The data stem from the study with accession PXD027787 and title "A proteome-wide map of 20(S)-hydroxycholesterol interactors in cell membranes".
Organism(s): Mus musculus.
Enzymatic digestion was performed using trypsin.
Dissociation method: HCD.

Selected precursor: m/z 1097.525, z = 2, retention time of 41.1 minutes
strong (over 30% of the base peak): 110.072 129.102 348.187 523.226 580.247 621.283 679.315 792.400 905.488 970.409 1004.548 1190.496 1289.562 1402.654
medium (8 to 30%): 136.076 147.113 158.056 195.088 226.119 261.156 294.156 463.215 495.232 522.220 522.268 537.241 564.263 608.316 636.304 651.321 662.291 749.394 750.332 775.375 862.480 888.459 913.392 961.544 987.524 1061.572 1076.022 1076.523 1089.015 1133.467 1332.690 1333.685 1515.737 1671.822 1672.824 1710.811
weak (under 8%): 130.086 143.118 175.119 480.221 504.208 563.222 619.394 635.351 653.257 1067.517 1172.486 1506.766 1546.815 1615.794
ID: (carb)-NLDHGVLLVGYGYEGTDSNK 0.85; alternatively other 0.15
Molecular formula: C95H144N26O34 | Calculated mass: 2193.0338 Da | Matched intensity: 80% | Backbone bonds with an ion: 17 of 19 | Residues the ladder does not order: L2-H4
Peak assignments: 1190.496 [y11], 679.315 [b6], 792.400 [b7], 580.247 [b5], 621.283 [y6], 110.072 [immonium H], 348.187 [y3], 1289.562 [y12], 905.488 [b8], 523.226 [b4], 970.409 [y9], 1004.548 [b9], 129.102 [y1-H2O], 1402.654 [y13], 1515.737 [y14], 1672.824 [y16+i], 750.332 [y7], 1089.015 [precursor-NH3²⁺], 651.321 [a6], 1133.467 [y10], 495.232 [a4], 463.215 [y4], 1671.822 [y16], 261.156 [y2], 775.375 [b7-NH3], 662.291 [b6-NH3], 136.076 [immonium Y], 294.156 [int. HGV], 888.459 [b8-NH3], 1061.572 [b10], 987.524 [b9-NH3], 195.088 [int. HG], 147.113 [y1], 564.263 [y5], 913.392 [y8], 158.056 [b1], 563.222 [b5-NH3], 1172.486 [y11-H2O], 130.086 [y1-NH3]